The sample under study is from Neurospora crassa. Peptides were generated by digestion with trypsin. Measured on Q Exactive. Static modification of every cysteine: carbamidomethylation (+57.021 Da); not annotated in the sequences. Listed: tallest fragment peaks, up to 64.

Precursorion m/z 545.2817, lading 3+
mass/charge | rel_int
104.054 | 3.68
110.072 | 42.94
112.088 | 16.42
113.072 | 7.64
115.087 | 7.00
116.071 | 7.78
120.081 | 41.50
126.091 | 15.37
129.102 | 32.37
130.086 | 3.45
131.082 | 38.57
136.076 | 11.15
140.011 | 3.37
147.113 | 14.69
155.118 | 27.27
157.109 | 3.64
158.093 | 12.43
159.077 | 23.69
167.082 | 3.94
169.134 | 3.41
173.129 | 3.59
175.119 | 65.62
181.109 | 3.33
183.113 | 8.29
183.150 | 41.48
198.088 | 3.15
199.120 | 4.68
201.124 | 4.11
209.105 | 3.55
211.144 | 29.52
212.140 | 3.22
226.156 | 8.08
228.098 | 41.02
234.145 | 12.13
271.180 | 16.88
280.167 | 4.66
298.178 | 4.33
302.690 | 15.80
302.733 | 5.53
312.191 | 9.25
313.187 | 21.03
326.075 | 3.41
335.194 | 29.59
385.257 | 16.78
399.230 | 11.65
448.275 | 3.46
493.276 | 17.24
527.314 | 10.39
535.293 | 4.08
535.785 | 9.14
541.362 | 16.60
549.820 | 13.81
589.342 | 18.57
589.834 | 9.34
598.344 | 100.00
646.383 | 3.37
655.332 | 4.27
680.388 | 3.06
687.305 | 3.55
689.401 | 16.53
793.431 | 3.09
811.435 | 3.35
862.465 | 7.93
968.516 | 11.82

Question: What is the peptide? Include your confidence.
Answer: SAS[+79.9663]LPLSELDRPLR - confident

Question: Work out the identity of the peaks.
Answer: imm R-NH3 at 112.088, a2 at 131.082, y1-H2O at 157.109, y1-NH3 at 158.093, b2 at 159.077, LS-CO internal at 173.129, y1 at 175.119, LS-H2O internal at 183.113, LP-CO internal at 183.150, LS internal at 201.124, LP internal at 211.144, b3-H3PO4 at 228.098, y4++ at 271.180, PLS-H2O internal at 280.167, PLS internal at 298.178, b3 at 326.075, y3 at 385.257, y8++ at 493.276, y4 at 541.362, y9++ at 549.820, y10-H2O++ at 589.342, y10-NH3++ at 589.834, y10++ at 598.344, PLSELD internal at 655.332, y12-H3PO4++ at 689.401, y8-NH3 at 968.516

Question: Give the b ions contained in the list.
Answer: b2 and b3.

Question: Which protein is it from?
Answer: Uncharacterized protein (NCU07398, Q7S1L6), residues 258 to 271.